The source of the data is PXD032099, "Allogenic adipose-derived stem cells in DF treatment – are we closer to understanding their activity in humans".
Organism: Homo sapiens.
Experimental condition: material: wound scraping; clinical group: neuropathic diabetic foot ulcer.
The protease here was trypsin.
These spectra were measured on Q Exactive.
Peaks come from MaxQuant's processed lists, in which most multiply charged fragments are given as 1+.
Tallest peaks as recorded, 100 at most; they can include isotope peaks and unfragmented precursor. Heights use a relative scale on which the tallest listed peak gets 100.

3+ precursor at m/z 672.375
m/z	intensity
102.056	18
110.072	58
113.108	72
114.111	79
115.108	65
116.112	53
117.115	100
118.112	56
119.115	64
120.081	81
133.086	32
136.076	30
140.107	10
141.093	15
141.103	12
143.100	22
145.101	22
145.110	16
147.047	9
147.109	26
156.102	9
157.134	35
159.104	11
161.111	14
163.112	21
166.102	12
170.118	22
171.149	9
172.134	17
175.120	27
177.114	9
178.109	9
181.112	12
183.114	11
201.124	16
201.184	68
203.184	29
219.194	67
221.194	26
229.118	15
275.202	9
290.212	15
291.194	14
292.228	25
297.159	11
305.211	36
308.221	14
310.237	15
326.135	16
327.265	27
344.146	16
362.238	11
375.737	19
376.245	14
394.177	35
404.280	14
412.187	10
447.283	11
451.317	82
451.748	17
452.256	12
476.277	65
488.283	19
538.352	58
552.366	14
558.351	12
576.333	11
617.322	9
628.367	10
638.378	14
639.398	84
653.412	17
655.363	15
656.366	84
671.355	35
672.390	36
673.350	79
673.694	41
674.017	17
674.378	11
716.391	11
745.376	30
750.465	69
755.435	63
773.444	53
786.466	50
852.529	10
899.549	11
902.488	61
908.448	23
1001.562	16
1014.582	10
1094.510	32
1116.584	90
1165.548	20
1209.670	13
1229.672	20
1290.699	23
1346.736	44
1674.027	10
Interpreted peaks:
451.317,y1
538.352,y2
639.398,y3
786.466,y4
899.549,y5
1014.582,y6
362.238,b1
476.277,b2
674.378,b4
773.444,b5
902.488,b6
1001.562,b7
1116.584,b8
1229.672,b9
656.366,b4-H2O
755.435,b5-H2O
326.135,int(EVD-H2O)
344.146,int(EVD)
102.056,E immonium
305.211,cleaved tag
113.108,reporter ion
114.111,reporter ion
115.108,reporter ion
116.112,reporter ion
117.115,reporter ion
118.112,reporter ion
119.115,reporter ion
Interpretation: [+304.2054]-GNPTVEVDLFTSK[+304.2054] - very strong, 99%
Modified residues: an iTRAQ 8-plex tag on the N-terminus and an iTRAQ 8-plex tag on K13
Chemical formula: C76[13C]14H147N21[15N]2O28
Theoretical neutral mass: 2014.1196 Da
Intensity explained: 45%
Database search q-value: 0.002
Protein's organism: Homo sapiens
Measured neutral mass: 2014.103 Da